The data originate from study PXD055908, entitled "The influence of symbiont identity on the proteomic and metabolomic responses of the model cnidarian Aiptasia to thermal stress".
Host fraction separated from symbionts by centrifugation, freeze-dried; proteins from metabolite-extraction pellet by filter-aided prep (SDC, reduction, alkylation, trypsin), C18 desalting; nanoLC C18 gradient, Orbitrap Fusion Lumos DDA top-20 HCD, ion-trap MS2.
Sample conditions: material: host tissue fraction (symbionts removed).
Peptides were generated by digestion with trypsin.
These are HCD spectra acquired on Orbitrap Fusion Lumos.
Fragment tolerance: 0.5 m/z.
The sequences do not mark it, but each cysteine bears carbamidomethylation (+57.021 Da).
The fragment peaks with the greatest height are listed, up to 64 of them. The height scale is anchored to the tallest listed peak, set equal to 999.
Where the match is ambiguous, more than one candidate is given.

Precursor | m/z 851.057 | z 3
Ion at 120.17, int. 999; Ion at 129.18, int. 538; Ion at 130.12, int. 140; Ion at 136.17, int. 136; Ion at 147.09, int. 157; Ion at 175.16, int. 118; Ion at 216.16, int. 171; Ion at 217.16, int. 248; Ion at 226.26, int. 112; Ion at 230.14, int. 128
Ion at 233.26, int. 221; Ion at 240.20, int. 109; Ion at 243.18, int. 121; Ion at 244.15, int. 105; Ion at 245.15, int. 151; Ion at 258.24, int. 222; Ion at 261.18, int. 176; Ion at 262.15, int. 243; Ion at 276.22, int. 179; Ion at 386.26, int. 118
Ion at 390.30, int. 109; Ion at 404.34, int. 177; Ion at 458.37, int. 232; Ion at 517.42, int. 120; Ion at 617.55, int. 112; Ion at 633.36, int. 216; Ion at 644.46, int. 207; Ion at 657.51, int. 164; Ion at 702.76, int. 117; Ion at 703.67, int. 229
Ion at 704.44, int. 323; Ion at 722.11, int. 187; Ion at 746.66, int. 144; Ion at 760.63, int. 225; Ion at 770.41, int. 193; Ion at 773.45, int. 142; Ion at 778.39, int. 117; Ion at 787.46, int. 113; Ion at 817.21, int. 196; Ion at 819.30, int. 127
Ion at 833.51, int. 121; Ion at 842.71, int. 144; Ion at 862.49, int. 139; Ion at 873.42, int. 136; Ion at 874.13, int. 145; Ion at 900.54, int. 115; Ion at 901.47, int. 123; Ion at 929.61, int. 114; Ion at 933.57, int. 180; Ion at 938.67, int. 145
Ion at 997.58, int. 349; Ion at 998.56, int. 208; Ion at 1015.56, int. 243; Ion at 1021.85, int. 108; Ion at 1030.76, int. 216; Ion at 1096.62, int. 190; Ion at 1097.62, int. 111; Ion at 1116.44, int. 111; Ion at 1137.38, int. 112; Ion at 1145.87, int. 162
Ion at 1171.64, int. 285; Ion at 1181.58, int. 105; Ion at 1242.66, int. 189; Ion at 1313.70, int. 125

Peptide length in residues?
A total of 22 residues.

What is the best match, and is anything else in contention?
1. FNDDGQELIDGNHYASEEIKEK	0.99

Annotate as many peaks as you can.
y1 (147.09) | y2 (276.22) | y3 (404.34) | y4 (517.42) | y7 (862.49) | y8 (933.57) | y9 (1096.62) | y10(2+) (617.55) | y12(2+) (702.76) | y13(2+) (760.63) | y14(2+) (817.21) | y15(2+) (873.42) | y18(2+) (1030.76) | y20(2+) (1145.87) | b2 (262.15) | y1-18 (129.18) | y2-18 (258.24) | y3-18 (386.26) | b2-17 (245.15) | b8-18 (901.47) | a7 (778.39) | imm F (120.17) | imm Y (136.17) | y9+i (1097.62)

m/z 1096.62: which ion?
The signal at m/z 1096.62 corresponds to y9, namely the last 9 residues (YASEEIKEK), charge 1+.

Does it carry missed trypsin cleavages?
Missed sites: 1, after K20.